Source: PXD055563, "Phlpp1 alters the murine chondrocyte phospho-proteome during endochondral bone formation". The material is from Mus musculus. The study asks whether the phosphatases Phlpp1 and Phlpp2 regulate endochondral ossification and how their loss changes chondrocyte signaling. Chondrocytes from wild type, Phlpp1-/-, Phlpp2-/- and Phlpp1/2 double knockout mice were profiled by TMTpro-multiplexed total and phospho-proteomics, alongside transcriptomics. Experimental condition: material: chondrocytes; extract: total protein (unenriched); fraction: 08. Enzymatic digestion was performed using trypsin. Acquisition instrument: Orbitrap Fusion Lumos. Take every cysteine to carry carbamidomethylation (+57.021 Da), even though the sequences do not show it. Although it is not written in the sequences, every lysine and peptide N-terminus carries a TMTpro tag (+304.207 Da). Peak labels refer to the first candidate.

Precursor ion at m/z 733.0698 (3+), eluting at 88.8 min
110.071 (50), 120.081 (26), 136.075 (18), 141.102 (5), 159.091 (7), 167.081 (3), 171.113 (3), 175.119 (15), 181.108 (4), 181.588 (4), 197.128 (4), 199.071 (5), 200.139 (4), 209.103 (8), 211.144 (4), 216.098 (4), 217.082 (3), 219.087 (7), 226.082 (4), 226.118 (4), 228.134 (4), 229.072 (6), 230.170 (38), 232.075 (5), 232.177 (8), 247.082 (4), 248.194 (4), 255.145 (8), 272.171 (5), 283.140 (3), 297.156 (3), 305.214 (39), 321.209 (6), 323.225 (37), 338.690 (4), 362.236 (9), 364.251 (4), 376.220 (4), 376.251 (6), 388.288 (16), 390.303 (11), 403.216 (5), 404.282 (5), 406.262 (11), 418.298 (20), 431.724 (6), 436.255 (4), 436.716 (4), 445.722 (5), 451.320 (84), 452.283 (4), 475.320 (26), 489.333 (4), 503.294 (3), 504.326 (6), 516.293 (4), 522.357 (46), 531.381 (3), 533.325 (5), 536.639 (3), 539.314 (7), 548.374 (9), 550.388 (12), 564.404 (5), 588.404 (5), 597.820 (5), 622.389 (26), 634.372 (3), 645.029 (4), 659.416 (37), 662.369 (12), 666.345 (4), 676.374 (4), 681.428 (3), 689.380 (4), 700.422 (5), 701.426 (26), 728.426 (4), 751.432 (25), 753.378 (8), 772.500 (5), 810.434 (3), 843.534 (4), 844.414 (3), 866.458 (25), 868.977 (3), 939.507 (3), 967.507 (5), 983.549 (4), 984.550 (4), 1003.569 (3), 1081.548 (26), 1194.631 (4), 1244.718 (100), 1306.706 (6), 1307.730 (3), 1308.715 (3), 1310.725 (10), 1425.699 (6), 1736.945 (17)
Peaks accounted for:
  110.071 immonium H
  120.081 immonium F
  305.214 cleaved tag
  362.236 b(1)
  451.320 y(1)
  475.320 b(2)
  522.357 y(2)
  622.389 b(3)
  659.416 y(3)
  751.432 b(4)
  772.500 y(4)
  843.534 y(5)
  866.458 b(5)
  939.507 a(6)
  967.507 b(6)
  1003.569 y(6)
  1081.548 b(7)
  1194.631 b(8)
  1425.699 b(10)
Possible identities:
- GLFEDTNLCAIHAK	99%
Formula: C85[13C]14H159N21[15N]4O28S
Calculated monoisotopic mass: 2196.1858 Da
Error: +0.8 ppm
Backbone bonds with an ion: 13 of 13
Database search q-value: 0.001
Precursor neutral mass: 2196.188 Da